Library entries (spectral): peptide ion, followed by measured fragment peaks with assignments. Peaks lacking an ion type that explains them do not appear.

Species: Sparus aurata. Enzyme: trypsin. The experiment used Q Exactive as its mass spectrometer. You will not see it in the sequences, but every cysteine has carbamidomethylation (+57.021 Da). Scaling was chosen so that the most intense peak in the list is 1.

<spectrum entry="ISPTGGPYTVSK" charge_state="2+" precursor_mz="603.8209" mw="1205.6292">
<peaks>
  <p x="84.08" relInt="0.188" assignment="immonium K-NH3"/>
  <p x="86.10" relInt="0.776" assignment="immonium L/I"/>
  <p x="129.10" relInt="0.223" assignment="y1-H2O"/>
  <p x="130.09" relInt="0.108" assignment="y1-NH3"/>
  <p x="147.11" relInt="0.261" assignment="y1"/>
  <p x="171.11" relInt="0.422" assignment="int. PT-CO"/>
  <p x="173.13" relInt="0.281" assignment="a2"/>
  <p x="199.11" relInt="0.250" assignment="int. PT"/>
  <p x="201.12" relInt="0.195" assignment="b2"/>
  <p x="234.14" relInt="0.246" assignment="y2"/>
  <p x="333.21" relInt="0.147" assignment="y3"/>
  <p x="434.26" relInt="0.091" assignment="y4"/>
  <p x="503.76" relInt="1.000" assignment="y10(2+)"/>
  <p x="694.38" relInt="0.095" assignment="y6"/>
  <p x="751.40" relInt="0.137" assignment="y7"/>
  <p x="808.42" relInt="0.665" assignment="y8"/>
  <p x="909.46" relInt="0.626" assignment="y9"/>
  <p x="1006.52" relInt="0.133" assignment="y10"/>
</peaks>
</spectrum>
P(correct): 0.99

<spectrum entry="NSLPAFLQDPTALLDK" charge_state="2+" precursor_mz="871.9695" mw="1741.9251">
<peaks>
  <p x="120.08" relInt="0.151" assignment="immonium F"/>
  <p x="130.09" relInt="0.070" assignment="y1-NH3"/>
  <p x="141.10" relInt="0.174" assignment="int. PA-CO"/>
  <p x="147.11" relInt="0.079" assignment="y1"/>
  <p x="169.10" relInt="0.410" assignment="int. PA"/>
  <p x="174.09" relInt="0.191" assignment="a2"/>
  <p x="202.08" relInt="0.405" assignment="b2"/>
  <p x="261.16" relInt="0.062" assignment="int. FL"/>
  <p x="262.14" relInt="0.142" assignment="y2"/>
  <p x="297.16" relInt="0.300" assignment="b3-H2O"/>
  <p x="298.14" relInt="0.156" assignment="b3-NH3"/>
  <p x="315.17" relInt="0.476" assignment="b3"/>
  <p x="375.22" relInt="0.268" assignment="y3"/>
  <p x="383.23" relInt="0.084" assignment="int. PTAL"/>
  <p x="429.25" relInt="0.127" assignment="int. LPAF"/>
  <p x="488.31" relInt="0.125" assignment="y4"/>
  <p x="557.31" relInt="0.147" assignment="y10(2+)"/>
  <p x="559.34" relInt="0.073" assignment="y5"/>
  <p x="611.34" relInt="0.097" assignment="int. PTALLD"/>
  <p x="672.33" relInt="0.320" assignment="int. PAFLQD"/>
  <p x="714.89" relInt="0.153" assignment="y13(2+)"/>
  <p x="715.39" relInt="0.169" assignment="y13(2+) isotope"/>
  <p x="739.43" relInt="0.067" assignment="y7-H2O"/>
  <p x="757.44" relInt="1.000" assignment="y7"/>
  <p x="771.44" relInt="0.077" assignment="y14(2+)"/>
  <p x="983.51" relInt="0.109" assignment="y9-NH3"/>
  <p x="1000.53" relInt="0.289" assignment="y9"/>
  <p x="1113.61" relInt="0.304" assignment="y10"/>
  <p x="1260.68" relInt="0.295" assignment="y11"/>
  <p x="1331.71" relInt="0.088" assignment="y12"/>
  <p x="1428.77" relInt="0.639" assignment="y13"/>
</peaks>
</spectrum>
P(correct): 0.99

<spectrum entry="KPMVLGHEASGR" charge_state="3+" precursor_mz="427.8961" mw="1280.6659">
<peaks>
  <p x="102.06" relInt="0.242" assignment="immonium E"/>
  <p x="110.07" relInt="1.000" assignment="immonium H"/>
  <p x="112.09" relInt="0.148" assignment="immonium R-NH3"/>
  <p x="175.12" relInt="0.462" assignment="y1"/>
  <p x="201.11" relInt="0.736" assignment="int. PM-CO"/>
  <p x="203.12" relInt="0.209" assignment="int. MV-CO"/>
  <p x="229.10" relInt="0.930" assignment="int. PM"/>
  <p x="231.12" relInt="0.167" assignment="int. MV"/>
  <p x="319.17" relInt="0.276" assignment="y3"/>
  <p x="328.17" relInt="0.527" assignment="int. PMV"/>
  <p x="328.66" relInt="0.262" assignment="y6(2+)"/>
  <p x="357.17" relInt="0.175" assignment="y7(2+)"/>
  <p x="390.21" relInt="0.762" assignment="y4"/>
  <p x="413.71" relInt="0.200" assignment="y8(2+)"/>
  <p x="463.25" relInt="0.304" assignment="y9(2+)"/>
  <p x="501.24" relInt="0.148" assignment="y5-H2O"/>
  <p x="519.25" relInt="0.921" assignment="y5"/>
  <p x="528.77" relInt="0.324" assignment="y10(2+)"/>
  <p x="577.29" relInt="0.371" assignment="y11(2+)"/>
  <p x="626.37" relInt="0.209" assignment="b6"/>
  <p x="656.31" relInt="0.316" assignment="y6"/>
  <p x="713.33" relInt="0.930" assignment="y7"/>
  <p x="826.42" relInt="0.721" assignment="y8"/>
  <p x="925.48" relInt="0.413" assignment="y9"/>
</peaks>
</spectrum>
P(correct): 0.99